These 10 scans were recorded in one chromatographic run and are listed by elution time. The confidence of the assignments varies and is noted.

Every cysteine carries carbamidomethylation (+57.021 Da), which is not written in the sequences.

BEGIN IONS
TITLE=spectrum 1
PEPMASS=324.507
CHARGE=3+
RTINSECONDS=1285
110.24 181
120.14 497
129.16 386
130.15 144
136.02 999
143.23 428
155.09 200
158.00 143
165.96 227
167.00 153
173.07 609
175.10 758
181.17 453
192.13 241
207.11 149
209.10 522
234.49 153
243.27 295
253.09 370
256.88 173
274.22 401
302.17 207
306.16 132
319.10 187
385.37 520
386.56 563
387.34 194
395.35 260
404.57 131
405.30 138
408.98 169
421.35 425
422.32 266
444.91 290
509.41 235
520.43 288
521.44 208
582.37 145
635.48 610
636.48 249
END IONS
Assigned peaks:
* 175.10 = y1 +R
* 274.22 = y2 +V
* 421.35 = y3 +F
* 520.43 = y4 +V
* 635.48 = y5 +D
* 386.56 = y6++ +H
* 129.16 = b2 +GA
* 110.24 = immonium H
* 120.14 = immonium F
* 636.48 = y5 13C
Putative peptide: GAAHDVFVR
Probability correct: 99%

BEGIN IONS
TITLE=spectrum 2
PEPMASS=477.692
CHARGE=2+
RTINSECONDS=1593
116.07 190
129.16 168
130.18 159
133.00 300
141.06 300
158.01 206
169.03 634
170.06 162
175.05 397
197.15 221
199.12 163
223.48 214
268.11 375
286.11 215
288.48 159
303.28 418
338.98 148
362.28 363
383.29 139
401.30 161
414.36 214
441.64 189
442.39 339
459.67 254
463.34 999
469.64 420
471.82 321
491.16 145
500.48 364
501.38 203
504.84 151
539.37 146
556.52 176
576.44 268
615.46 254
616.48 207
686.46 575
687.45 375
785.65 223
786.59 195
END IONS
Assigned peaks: none
Putative peptide: no peptide assigned

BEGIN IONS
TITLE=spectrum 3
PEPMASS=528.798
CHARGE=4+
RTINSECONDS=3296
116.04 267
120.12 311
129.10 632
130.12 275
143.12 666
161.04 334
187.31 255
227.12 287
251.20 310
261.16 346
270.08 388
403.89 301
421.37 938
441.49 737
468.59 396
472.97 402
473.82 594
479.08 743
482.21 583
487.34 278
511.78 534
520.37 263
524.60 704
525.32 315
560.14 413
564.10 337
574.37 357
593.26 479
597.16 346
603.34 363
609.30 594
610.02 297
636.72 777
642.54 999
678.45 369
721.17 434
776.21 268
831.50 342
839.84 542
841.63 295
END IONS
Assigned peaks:
* 261.16 = y2 +NK
* 487.34 = y4 +IL
* 841.63 = y7 +PEK
* 593.26 = y10++ +TIE
* 441.49 = y11+++ +H
* 479.08 = y12+++ +L
* 839.84 = y14++ +KD
* 560.14 = y14+++
* 609.30 = y15+++ +F
* 678.45 = b6
* 636.72 = b11++
* 129.10 = y1-H2O
* 161.04 = a2
* 524.60 = precursor-H2O++++
* 120.12 = immonium F
Putative peptide: STVFKDLHTIEPEKILNK
Probability correct: 95%

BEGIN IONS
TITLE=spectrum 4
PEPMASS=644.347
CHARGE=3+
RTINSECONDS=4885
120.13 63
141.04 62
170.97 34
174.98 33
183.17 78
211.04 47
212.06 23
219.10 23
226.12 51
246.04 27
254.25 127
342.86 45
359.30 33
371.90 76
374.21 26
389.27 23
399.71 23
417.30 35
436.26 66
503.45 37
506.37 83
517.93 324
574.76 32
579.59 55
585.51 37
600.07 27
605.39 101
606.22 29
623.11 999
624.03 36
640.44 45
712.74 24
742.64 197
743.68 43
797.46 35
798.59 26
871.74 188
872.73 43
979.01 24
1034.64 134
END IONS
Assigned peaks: none
Putative peptide: unknown

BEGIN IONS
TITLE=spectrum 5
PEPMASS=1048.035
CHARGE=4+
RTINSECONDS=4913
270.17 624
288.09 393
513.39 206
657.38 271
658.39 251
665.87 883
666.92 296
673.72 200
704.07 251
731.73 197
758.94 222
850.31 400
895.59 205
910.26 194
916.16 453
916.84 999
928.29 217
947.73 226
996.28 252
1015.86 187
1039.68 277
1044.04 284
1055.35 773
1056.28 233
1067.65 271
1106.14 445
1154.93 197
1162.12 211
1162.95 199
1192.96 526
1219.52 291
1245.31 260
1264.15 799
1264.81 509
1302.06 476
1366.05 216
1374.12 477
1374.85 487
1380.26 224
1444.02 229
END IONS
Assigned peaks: none
Putative peptide: no peptide assigned

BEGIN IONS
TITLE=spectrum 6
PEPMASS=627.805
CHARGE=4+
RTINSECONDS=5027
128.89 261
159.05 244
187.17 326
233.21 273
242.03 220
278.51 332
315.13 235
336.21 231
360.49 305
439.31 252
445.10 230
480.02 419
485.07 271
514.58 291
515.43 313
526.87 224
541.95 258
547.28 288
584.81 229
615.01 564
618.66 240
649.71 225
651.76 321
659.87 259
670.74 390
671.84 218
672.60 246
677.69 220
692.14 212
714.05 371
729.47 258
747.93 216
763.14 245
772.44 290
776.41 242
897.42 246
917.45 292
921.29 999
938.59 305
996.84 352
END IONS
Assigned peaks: none
Putative peptide: unassigned

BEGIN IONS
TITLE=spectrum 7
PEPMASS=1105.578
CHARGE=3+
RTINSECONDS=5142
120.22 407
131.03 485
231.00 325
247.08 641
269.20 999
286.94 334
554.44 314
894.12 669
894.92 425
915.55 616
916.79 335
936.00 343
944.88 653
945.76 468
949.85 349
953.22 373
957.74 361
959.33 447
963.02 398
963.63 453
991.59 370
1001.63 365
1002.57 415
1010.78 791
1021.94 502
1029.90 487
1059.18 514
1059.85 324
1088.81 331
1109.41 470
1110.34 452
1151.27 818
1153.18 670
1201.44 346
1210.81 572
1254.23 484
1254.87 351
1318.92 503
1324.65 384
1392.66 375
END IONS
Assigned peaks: none
Putative peptide: no peptide assigned

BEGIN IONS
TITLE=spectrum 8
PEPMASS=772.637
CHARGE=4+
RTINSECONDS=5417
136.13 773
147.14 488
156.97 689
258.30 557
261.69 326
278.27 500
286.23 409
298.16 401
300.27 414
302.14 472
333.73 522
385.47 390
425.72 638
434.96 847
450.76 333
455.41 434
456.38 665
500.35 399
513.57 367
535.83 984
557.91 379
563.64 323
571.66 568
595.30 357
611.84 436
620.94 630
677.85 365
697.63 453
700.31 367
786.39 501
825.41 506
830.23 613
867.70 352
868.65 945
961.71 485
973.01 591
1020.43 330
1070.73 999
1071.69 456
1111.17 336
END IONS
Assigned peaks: none
Putative peptide: no reliable match

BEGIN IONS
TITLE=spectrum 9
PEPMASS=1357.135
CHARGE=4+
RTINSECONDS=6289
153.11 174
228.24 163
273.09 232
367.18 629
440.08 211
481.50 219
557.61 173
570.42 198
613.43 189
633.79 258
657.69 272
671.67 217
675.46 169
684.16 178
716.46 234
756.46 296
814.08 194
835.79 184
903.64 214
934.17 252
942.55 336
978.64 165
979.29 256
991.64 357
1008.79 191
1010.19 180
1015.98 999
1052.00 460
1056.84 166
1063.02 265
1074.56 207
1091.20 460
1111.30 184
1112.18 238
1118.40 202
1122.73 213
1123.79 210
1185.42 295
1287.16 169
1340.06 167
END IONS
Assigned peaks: none
Putative peptide: unassigned

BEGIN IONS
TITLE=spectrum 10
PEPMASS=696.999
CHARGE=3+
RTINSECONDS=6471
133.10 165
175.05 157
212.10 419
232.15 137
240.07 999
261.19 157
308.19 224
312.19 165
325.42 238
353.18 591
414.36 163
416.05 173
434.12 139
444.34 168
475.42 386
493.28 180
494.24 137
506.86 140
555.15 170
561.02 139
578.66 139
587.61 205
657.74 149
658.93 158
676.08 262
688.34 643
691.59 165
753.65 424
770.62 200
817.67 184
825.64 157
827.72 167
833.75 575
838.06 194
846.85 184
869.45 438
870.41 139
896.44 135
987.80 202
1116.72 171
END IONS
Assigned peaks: none
Putative peptide: no confident match

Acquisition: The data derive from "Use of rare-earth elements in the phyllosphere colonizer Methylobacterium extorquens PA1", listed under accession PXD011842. The sample comes from Methylorubrum extorquens PA1. Cells lysed in 8 M urea by sonication, reduced with TCEP, alkylated with iodoacetamide, trypsin-digested, C18-desalted; nanoLC on a 50 cm EASY-Spray C18 column, Orbitrap Fusion DDA top-speed with HCD and ion-trap MS2. Enzyme used for proteolysis: trypsin. Fragment spectra were generated by HCD and measured on Orbitrap Fusion. Fragment m/z values are accurate only to about 0.5.